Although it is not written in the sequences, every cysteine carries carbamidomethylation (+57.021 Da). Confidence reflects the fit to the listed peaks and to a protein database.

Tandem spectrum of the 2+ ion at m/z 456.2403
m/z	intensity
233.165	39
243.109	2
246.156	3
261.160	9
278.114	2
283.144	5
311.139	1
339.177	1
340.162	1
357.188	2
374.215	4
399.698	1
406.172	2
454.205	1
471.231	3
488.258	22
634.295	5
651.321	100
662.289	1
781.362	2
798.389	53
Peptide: IFYNQAR - 99%
PTMs: none
Calculated monoisotopic mass: 910.4661 Da
Precursor error: -0.1 ppm
Backbone bonds with an ion: 5 of 6
Observed mass: 910.466 Da
Peak identities: 246.156 (y2); 374.215 (y3); 488.258 (y4); 651.321 (y5); 798.389 (y6); 399.698 (y6^2); 261.160 (b2); 357.188 (y3-NH3); 471.231 (y4-NH3); 634.295 (y5-NH3); 781.362 (y6-NH3); 233.165 (a2); 243.109 (NQ internal); 278.114 (YN internal); 283.144 (FY-CO internal); 311.139 (FY internal); 406.172 (YNQ internal)

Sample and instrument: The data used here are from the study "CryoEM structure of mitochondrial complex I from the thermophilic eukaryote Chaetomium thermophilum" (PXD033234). The sample under study is from Thermochaetoides thermophila. Sample details: material: purified mitochondrial complex I. The digesting enzyme was trypsin. Peptides were fragmented with HCD and the spectra were recorded on Orbitrap Fusion Lumos.